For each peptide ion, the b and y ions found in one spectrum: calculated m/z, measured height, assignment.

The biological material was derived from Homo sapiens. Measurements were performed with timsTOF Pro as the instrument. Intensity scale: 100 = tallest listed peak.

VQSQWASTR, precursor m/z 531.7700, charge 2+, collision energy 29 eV
363.1987   100% "y3"; 434.2358   54% "y4"; 620.3151   77% "y5"; 629.3042   70% "b5"; 748.3737   84% "y6"; 835.4057   49% "y7";
888.4210   92% "b8"; 963.4643   68% "y8"

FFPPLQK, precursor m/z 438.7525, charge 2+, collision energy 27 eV
275.1714   56% "y2"; 388.2554   39% "y3"; 485.3082   26% "y4"; 489.2496   17% "b4"; 582.3610   100% "y5"; 602.3337   27% "b5";
730.3923   24% "b6"

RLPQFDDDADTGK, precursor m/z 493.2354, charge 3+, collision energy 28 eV
270.1924   25% "b2"; 305.1819   25% "y3"; 420.2089   29% "y4"; 491.2460   19% "y5"; 495.3038   100% "b4"; 606.2729   17% "y6";
642.3722   3% "b5"; 721.2999   16% "y7"; 836.3268   13% "y8"; 983.3953   14% "y9"; 987.4531   3% "b8"

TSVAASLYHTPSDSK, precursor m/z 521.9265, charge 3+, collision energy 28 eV
234.1448   52% "y2"; 349.1718   77% "y3"; 359.1925   69% "b4"; 436.2038   45% "y4"; 533.2566   42% "y5"; 567.7749   100% "y10^2";
603.2935   60% "y11^2"; 634.3043   55% "y6"; 638.8120   56% "y12^2"; 688.3463   42% "y13^2"; 731.8622   42% "y14^2"; 771.3632   42% "y7";
934.4265   38% "y8"; 1047.5105   30% "y9"; 1134.5426   18% "y10"; 1205.5797   38% "y11"

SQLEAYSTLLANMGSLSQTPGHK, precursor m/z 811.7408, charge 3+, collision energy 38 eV
216.0979   77% "b2"; 284.1717   50% "y2"; 329.1819   76% "b3"; 438.2459   54% "y4"; 458.2245   37% "b4"; 529.2617   72% "b5";
539.2936   54% "y5"; 571.7848   50% "y11^2"; 664.3248   39% "y13^2"; 667.3522   46% "y6"; 692.3250   61% "b6"; 754.3842   65% "y7";
777.4089   100% "y15^2"; 779.3570   32% "b7"; 827.9327   52% "y16^2"; 867.4683   30% "y8"; 871.4487   23% "y17^2"; 952.9803   32% "y18^2";
954.5003   45% "y9"; 988.4990   63% "y19^2"; 993.4888   50% "b9"; 1011.5218   33% "y10"; 1053.0203   30% "y20^2"; 1109.5623   72% "y21^2";
1142.5623   32% "y11"; 1327.6423   39% "y13"

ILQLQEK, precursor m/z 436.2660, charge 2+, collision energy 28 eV
355.2340   43% "b3"; 404.2140   94% "y3"; 517.2980   45% "y4"; 645.3566   71% "y5"; 758.4407   100% "y6"

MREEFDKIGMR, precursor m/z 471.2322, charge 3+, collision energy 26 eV
363.1809   100% "y3"; 404.6683   52% "b6^2"; 417.1915   21% "b3"; 476.2650   55% "y4"; 498.2526   56% "y8^2"; 525.2579   24% "b8^2";
546.2341   64% "b4"; 553.7686   23% "b9^2"; 562.7739   28% "y9^2"; 604.3599   26% "y5"; 693.3025   34% "b5"; 719.3868   30% "y6";
808.3294   28% "b6"; 866.4553   21% "y7"; 936.4244   15% "b7"